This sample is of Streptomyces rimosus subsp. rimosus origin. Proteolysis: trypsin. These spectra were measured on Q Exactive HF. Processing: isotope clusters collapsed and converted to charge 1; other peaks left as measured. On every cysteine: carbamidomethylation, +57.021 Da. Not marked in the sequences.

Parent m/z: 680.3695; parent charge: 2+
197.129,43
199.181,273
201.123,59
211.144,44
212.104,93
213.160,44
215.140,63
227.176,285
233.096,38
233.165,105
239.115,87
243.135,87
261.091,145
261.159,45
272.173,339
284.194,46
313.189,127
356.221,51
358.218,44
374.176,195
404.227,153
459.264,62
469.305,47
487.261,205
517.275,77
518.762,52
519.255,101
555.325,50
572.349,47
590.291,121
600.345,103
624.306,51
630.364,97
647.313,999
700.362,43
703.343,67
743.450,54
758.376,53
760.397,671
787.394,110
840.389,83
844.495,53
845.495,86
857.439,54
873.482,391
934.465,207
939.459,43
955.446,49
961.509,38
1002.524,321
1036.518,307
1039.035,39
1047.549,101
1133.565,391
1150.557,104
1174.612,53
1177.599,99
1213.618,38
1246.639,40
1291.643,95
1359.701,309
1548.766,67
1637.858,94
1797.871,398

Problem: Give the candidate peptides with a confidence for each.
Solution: LLMELLGADASAR [0.99]

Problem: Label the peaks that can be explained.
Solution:
mz,ion
199.181,a2
215.140,internal EL-28
227.176,b2
233.096,internal ME-28
243.135,internal EL
261.091,internal ME
356.221,internal ELL
358.218,b3
374.176,internal LME
404.227,y4
459.264,a4
487.261,b4
519.255,y5
572.349,a5
590.291,y6
600.345,b5
647.313,y7
760.397,y8
873.482,y9
1002.524,y10
1133.565,y11
1246.639,y12

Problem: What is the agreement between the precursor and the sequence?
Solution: Against the calculated m/z of 680.3687, the error is +1.2 ppm.

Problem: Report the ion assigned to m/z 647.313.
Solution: m/z: 647.313 | Ion: y7 | Description: the last 7 residues (GADASAR), charge 1+

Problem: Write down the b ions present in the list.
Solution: b2, b3, b4 and b5.

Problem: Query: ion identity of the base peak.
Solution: It is y7 at m/z 647.313: the last 7 residues (GADASAR), charge 1+.